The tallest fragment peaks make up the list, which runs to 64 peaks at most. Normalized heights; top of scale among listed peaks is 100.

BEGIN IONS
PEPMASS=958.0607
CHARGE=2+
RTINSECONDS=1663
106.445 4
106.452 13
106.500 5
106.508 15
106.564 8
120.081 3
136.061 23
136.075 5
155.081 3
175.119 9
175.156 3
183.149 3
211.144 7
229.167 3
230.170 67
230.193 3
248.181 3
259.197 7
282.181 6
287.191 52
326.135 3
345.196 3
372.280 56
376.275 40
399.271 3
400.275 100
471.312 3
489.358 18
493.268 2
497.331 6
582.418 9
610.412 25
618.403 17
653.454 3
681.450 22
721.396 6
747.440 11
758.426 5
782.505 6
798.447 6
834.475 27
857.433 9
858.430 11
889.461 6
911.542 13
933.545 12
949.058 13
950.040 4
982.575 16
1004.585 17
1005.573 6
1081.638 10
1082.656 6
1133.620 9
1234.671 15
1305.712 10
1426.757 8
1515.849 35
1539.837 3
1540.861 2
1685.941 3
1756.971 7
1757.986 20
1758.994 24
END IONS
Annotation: 376.275 y1, 489.358 y2, 618.403 y3, 747.440 y4, 834.475 y5, 933.545 y6, 1004.585 y7, 1133.620 y8, 1234.671 y9, 1305.712 y10, 1515.849 y12, 758.426 y12++, 287.191 b1, 400.275 b2, 497.331 b3, 610.412 b4, 681.450 b5, 782.505 b6, 911.542 b7, 982.575 b8, 1081.638 b9, 1426.757 b12, 1539.837 b13, 259.197 a1, 372.280 a2, 582.418 a4, 653.454 a5, 949.058 precursor-H2O++, 183.149 LP-CO internal, 211.144 LP internal, 282.181 PLA internal, 230.170 cleaved tag
Candidates, best first:
1. [TMT6plex]-GLPLATEAVSEELK[TMT6plex]: 0.99
Mods: a TMT 6/10/11-plex tag on the N-terminus and a TMT 6/10/11-plex tag on K14 | Intensity explained: 74% | Bond coverage: 13 of 13 | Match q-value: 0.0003 | From protein: Glycine--tRNA ligase beta subunit (glyS, A0A3T1CIR9)

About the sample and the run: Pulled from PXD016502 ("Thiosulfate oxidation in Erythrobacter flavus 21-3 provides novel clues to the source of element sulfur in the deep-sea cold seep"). The sample was taken from Qipengyuania flava. The sample: strain: 21-3; genome: CP032228; material: cells; genotype: wild type; medium: 2216E marine broth in artificial seawater. Digestion was done with trypsin. Acquired on Q Exactive Plus with HCD.